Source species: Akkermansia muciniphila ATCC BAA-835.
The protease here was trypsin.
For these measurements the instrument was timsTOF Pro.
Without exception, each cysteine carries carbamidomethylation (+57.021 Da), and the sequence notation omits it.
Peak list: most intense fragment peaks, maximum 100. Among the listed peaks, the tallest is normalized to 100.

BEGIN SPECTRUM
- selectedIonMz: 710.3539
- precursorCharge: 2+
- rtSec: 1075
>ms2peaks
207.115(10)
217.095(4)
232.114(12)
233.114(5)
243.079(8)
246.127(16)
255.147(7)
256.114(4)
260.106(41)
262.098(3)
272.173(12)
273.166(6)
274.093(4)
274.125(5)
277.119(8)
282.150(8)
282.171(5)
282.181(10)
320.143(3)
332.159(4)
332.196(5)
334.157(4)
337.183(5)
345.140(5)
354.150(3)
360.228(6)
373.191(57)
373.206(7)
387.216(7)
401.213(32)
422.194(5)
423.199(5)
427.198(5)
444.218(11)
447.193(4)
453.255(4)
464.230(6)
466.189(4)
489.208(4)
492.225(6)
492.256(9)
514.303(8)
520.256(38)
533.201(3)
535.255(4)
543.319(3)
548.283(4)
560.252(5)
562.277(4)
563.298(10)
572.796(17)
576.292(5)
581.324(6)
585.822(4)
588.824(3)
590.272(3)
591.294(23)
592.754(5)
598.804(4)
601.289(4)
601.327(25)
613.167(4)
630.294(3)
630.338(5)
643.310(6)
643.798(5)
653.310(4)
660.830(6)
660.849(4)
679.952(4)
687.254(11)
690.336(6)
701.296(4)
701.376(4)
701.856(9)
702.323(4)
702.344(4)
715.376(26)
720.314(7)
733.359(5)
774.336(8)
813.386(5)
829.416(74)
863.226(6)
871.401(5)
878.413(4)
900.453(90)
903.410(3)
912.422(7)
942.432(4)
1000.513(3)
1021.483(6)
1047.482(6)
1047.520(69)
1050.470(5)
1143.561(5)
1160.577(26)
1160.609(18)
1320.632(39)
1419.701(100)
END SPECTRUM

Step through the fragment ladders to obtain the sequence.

The precursor ion at m/z 710.3539 carries charge 2+, so its neutral mass is 1418.693 Da.

For the y series, read from the C-terminus and start from water plus a proton (19.018):
y2 272.173: +253.155 = a gap (could be P + R, in either order)
y3 401.213: +129.040 = E
y4 514.303: +113.090 = L/I
y5 601.327: +87.024 = S
y6 715.376: +114.049 = N
y7 829.416: +114.040 = N
y8 900.453: +71.037 = A
y9 1047.520: +147.067 = F
y10 1160.609: +113.089 = L/I
y11 1320.632: +160.023 = C(+57.02)
From the last y ion up to MH+: 99.07 = V

From the N-terminus, the b series, with one proton (1.007) as its origin:
b2 260.106: +259.099 = a gap (could be C(+57.02) + V, or M + Q, in either order)
b3 373.191: +113.085 = L/I
b4 520.256: +147.065 = F
b5 591.294: +71.038 = A

Putting the steps together: VCLFANNSLE[253.155]. This is not a full sequence. Mass does not tell L from I, so L stands for either.

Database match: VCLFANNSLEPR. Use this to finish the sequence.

253.155: PR, 253.154 by calculation
The whole peptide comes to 1418.698 Da, against 1418.693 measured.

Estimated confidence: 99%
Matched peaks: y2 (272.173), y3 (401.213), y4 (514.303), y5 (601.327), y6 (715.376), y7 (829.416), y8 (900.453), y9 (1047.520), y10 (1160.609), y11 (1320.632), y11(2+) (660.830), b2 (260.106), b3 (373.191), b4 (520.256), b5 (591.294), y2-17 (255.147), y10-17 (1143.561), a2 (232.114), a5 (563.298), precursor-17(2+) (701.856), precursor (1419.701), internal LFA (332.196), internal CLFA (492.225)